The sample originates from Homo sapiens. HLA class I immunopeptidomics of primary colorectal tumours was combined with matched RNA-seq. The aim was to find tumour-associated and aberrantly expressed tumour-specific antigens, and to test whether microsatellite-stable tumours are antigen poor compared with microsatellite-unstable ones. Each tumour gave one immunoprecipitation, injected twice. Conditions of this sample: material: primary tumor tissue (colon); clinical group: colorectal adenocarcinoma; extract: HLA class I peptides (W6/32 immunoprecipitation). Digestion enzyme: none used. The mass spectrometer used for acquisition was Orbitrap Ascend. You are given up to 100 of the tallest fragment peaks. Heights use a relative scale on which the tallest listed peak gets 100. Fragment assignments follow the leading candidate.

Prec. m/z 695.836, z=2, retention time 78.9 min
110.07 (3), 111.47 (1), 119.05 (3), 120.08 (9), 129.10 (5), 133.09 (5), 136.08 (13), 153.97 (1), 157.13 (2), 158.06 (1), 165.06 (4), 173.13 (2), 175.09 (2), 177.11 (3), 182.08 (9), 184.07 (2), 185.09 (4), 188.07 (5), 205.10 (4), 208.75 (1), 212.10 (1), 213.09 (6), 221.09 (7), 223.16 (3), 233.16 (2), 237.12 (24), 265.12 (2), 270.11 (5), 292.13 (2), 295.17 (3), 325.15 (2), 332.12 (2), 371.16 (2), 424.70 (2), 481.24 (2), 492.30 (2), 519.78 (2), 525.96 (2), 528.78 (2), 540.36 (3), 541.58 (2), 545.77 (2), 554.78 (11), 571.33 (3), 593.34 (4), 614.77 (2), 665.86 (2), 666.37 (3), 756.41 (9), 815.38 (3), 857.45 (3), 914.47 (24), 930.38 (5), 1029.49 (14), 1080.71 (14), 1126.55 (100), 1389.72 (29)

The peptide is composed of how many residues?
Length: 12 residues.

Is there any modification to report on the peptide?
No, nothing to report.

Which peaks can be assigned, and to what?
mz,ion
120.08,imm F
136.08,imm Y
185.09,int. PD-CO
213.09,int. PD
237.12,a2+
265.12,b2+
270.11,int. PDG
371.16,int. PDGT
492.30,y4+
554.78,y10-H2O++
593.34,y5+
756.41,y6+
857.45,y7+
914.47,y8+
1029.49,y9+
1126.55,y10+

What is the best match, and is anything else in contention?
{"TYPDGTYTGRIF": "very high, 99%"}

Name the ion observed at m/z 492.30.
m/z 492.30 is labelled y4+, which refers to the last 4 residues (GRIF), charge 1+.

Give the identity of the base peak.
That's y10+ at m/z 1126.55, in other words the last 10 residues (PDGTYTGRIF), charge 1+.

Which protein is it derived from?
T-cell immunoreceptor with Ig and ITIM domains (TIGIT, Q495A1), residues 112 to 123.

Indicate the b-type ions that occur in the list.
b2.